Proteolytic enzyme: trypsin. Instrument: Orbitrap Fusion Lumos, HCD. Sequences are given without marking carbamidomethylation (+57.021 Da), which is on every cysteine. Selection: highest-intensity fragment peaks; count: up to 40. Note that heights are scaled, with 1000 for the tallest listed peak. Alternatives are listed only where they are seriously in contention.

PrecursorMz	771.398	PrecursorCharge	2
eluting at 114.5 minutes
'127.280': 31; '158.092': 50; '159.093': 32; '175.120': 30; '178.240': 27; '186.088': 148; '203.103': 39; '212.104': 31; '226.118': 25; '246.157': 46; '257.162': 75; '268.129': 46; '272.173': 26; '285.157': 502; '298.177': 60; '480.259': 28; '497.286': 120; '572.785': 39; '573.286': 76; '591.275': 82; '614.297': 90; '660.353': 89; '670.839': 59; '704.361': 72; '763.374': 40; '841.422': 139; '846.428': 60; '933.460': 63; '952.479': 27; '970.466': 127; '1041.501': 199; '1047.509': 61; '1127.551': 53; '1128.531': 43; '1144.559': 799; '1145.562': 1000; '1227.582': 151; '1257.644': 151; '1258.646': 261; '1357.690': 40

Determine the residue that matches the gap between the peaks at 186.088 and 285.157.
The two peaks differ by 99.069; this matches valine (V), residue mass 99.068.

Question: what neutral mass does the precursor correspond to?
Multiplying (m/z − 1.00728) by 2 gives a neutral mass of 1540.781 Da.

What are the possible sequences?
{"NAVLPNSWYPAGPR": "firm, 99%"}

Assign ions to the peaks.
175.120,y1
272.173,y2
497.286,y5
660.353,y6
846.428,y7
933.460,y8
1047.509,y9
1144.559,y10
572.785,y10^2+
1257.644,y11
186.088,b2
285.157,b3
480.259,y5-NH3
268.129,b3-NH3
158.092,a2
257.162,a3
212.104,int(PN)
226.118,int(PAG)
159.093,immonium W
1145.562,y10 isotope

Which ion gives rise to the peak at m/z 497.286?
The peak at m/z 497.286 is the ion y5, which here means the last 5 residues (PAGPR), charge 1+.

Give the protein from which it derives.
Complex I-B14.7 (nduf-11, Q17512), residues 149 to 162.

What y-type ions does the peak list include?
y1, y2, y5, y6, y7, y8, y9, y10 and y11.

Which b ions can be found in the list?
b2 and b3.